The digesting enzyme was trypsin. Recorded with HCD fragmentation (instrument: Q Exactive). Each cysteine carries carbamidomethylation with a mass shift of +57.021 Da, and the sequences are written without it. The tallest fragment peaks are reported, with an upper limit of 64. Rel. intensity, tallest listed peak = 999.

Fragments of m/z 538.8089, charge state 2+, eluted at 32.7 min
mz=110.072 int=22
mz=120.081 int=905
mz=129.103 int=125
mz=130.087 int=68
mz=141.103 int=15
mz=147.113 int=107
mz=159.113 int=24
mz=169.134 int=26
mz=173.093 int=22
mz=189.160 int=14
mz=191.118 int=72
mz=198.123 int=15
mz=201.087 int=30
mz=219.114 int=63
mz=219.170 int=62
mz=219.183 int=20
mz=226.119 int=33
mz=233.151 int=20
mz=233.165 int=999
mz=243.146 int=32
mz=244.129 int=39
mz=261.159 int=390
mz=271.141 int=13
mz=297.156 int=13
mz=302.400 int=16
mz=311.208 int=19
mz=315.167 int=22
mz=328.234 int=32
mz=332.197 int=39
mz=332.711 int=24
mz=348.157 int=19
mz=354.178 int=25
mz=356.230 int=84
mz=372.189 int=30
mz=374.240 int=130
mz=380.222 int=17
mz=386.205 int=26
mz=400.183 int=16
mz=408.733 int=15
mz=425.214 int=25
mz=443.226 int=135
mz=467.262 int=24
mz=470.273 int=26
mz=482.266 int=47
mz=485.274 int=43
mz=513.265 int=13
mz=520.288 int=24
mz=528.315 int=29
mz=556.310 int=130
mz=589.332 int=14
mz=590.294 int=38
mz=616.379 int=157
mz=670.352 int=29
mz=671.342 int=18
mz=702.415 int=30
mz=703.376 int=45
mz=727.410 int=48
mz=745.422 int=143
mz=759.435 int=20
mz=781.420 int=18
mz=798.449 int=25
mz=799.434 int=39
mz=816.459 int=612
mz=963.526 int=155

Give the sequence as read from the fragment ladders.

The precursor at m/z 538.8089 with charge 2+ has a neutral mass of 1075.603 Da.

From a start of water plus a proton (19.018), the y ions read from the C-terminal end:
y1 147.113: +128.095 = K
y3 374.240: +227.127 = maybe A + R, or L/I + N, or Q + V; order not shown
y 616.379: +242.139 = maybe E + L/I, or K + N; order not shown
y 745.422: +129.043 = E
y 963.526: +218.104 = maybe A + F; order not shown
Whole peptide (MH+) minus the last y ion: 113.08 = L/I

b series, N-terminal end first, starting from the mass of a proton (1.007):
b2 261.159: +260.152 = maybe F + L/I; order not shown
b3 332.197: +71.038 = A
b 703.376: +371.179 = a gap, not read here
b 816.459: +113.083 = L/I
How far from the last b ion to MH+ minus water? 242.14 = maybe E + L/I, or K + N; order not shown

The complement of y 963.526 lies 147.07 from b 261.159: F
The complement of y 147.113 lies 114.05 from b 816.459: N

Together the steps give LFAE[242.139]LNK, with each open stretch written as its mass. L is written for L/I.

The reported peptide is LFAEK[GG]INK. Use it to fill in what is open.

The gap of 242.139 is K[GG], calculated 242.138.
The peptide's calculated mass is 1075.603 Da.

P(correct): 99%
Peak annotations:
  120.081 F immonium
  129.103 y1-H2O+
  130.087 y1-NH3+
  147.113 y1+
  173.093 int. AE-CO
  191.118 int. FA-CO
  201.087 int. AE
  219.114 int. FA
  233.165 a2+
  243.146 b2-H2O+
  244.129 y2-NH3+
  261.159 b2+
  332.197 b3+
  348.157 int. FAE
  354.178 int. EK[GG]-H2O
  356.230 y3-H2O+
  372.189 int. EK[GG]
  374.240 y3+
  408.733 b6++
  443.226 b4-H2O+
  467.262 int. EK[GG]I-H2O
  470.273 int. K[GG]IN
  482.266 y7++
  485.274 int. EK[GG]I
  556.310 int. AEK[GG]I
  590.294 int. FAEK[GG]
  616.379 y4+
  703.376 b5+
  727.410 y5-H2O+
  745.422 y5+
  798.449 b6-H2O+
  799.434 b6-NH3+
  816.459 b6+
  963.526 y7+